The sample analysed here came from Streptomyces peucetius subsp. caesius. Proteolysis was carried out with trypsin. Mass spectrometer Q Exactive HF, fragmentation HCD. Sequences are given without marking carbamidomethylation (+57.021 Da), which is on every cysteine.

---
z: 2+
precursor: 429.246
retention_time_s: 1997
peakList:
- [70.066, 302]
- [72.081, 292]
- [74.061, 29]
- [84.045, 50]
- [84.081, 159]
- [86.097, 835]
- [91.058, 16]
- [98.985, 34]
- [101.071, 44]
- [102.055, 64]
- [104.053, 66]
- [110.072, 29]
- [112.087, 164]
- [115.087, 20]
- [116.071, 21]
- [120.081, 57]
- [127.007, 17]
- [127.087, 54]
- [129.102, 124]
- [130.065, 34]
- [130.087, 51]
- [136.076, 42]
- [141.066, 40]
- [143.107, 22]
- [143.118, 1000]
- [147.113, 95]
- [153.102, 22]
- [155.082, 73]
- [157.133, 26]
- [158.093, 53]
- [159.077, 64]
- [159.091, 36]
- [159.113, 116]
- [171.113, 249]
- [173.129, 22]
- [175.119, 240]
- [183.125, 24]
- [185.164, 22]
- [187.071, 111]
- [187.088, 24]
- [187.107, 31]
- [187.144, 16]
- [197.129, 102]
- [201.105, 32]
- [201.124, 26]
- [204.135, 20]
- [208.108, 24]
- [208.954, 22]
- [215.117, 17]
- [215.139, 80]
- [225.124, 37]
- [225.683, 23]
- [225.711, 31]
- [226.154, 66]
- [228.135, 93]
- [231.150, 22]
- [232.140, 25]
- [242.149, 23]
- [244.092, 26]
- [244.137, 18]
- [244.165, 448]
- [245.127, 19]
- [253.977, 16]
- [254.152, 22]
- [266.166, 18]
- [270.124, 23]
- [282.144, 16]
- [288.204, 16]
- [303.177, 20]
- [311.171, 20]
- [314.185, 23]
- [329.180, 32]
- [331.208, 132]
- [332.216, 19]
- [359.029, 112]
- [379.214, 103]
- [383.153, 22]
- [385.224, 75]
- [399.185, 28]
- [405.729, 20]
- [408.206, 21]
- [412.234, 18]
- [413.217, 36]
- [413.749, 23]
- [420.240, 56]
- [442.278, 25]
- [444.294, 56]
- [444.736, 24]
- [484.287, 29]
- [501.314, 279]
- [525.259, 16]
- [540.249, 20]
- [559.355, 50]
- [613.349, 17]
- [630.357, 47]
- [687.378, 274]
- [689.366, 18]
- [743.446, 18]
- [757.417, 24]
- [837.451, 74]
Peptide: GLGEGLGVR (confident, 99%)
Modified residues: none
Elemental formula: C36H64N12O12
Bond coverage: 6 of 8
Protein match: tRNA threonylcarbamoyladenosine biosynthesis protein TsaE (tsaE, A0ABY6IA26)
Position in protein: 59-67
Residues the ladder does not order: G1-L2, G7-V8
Annotation: {"72.081": "Imm-V", "84.045": "Imm-E-H2O", "86.097": "Imm-L/I", "102.055": "Imm-E", "112.087": "Imm-R-NH3", "143.118": "a2", "153.102": "b2-H2O", "158.093": "y1-NH3", "159.077": "int GE-CO", "171.113": "b2", "175.119": "y1", "187.071": "int GE", "228.135": "b3", "244.092": "int GEG", "314.185": "y3-NH3", "331.208": "y3", "420.240": "p-H2O++", "444.294": "y4", "484.287": "y5-NH3", "501.314": "y5", "630.357": "y6", "687.378": "y7"}